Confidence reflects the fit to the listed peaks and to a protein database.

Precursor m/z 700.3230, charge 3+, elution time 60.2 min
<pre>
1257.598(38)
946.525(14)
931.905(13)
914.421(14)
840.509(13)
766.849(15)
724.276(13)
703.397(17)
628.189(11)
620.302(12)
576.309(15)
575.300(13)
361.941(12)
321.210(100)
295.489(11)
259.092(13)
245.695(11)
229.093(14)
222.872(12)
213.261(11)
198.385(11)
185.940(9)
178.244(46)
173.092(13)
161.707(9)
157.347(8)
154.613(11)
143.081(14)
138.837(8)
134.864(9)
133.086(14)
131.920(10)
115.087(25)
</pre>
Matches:
1. AAEENNNVEDYFKEGLEK - 0.90
Modifications: none
Molecular formula: C90H135N23O35
Precursor error: -0.9 ppm
Matched intensity: 24%
Bonds covered: 5 of 17
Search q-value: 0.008
Observed mass: 2097.947 Da
Residues whose order the peaks leave open: E4-V8, E9-F12, E14-K18
Ions assigned: 115.087: a2, 143.081: b2, 575.300: y5, 620.302: y10-H2O²⁺, 703.397: y6, 914.421: y15²⁺, 1257.598: y10

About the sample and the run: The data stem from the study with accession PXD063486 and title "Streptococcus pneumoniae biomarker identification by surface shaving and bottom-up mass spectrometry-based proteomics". Source organism: Streptococcus pneumoniae. Cells grown 18 h on Columbia blood agar, washed in PBS, immobilised in LPI flow cells, surface-shaved with trypsin 20 min, overnight digestion, desalted; nanoLC C18, 90 min gradient, Orbitrap DDA HCD, label-free quantification. Sample details: strain: CCUG 17113; material: intact cells (surface-shaved peptides); medium: Columbia agar with 5% horse blood; time: 18 h (stationary phase); extract: trypsin surface shaving; method: Orbitrap Fusion Lumos, DDA. The digesting enzyme was trypsin.